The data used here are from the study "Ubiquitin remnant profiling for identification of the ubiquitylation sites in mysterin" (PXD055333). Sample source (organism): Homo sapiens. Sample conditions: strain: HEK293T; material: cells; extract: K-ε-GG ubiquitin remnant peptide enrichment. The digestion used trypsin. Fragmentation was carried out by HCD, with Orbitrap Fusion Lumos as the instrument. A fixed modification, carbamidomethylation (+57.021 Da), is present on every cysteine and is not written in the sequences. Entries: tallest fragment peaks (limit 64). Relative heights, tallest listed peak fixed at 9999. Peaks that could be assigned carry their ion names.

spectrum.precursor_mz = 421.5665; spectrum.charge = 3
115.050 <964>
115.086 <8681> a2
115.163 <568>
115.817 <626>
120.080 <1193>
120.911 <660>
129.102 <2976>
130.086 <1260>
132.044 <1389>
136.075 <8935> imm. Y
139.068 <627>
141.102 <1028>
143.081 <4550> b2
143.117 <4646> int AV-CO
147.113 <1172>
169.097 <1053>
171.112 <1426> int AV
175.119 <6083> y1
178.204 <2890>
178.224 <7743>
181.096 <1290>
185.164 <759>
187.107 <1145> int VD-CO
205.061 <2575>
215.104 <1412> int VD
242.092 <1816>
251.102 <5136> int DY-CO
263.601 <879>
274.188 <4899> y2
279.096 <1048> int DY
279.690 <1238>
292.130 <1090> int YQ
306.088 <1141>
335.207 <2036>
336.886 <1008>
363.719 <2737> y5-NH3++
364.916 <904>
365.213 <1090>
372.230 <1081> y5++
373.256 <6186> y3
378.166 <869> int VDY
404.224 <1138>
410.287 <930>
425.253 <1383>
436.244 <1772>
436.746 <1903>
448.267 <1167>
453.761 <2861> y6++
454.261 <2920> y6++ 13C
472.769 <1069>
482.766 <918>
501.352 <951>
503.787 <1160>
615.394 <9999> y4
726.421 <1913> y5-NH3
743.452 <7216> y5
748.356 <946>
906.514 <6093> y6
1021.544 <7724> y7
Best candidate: AAVDYQK(+114.04)VVR (prob. 99%)
Modified residues: a diglycine remnant of ubiquitin on K7; Molecular formula: C55H91N17O17; Calculated monoisotopic mass: 1261.6779 Da; Precursor error: -0.2 ppm; Backbone bonds with an ion: 8 of 9; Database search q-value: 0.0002; Protein: S-adenosylmethionine synthase isoform type-2 (MAT2A, P31153); Residues the ladder does not order: none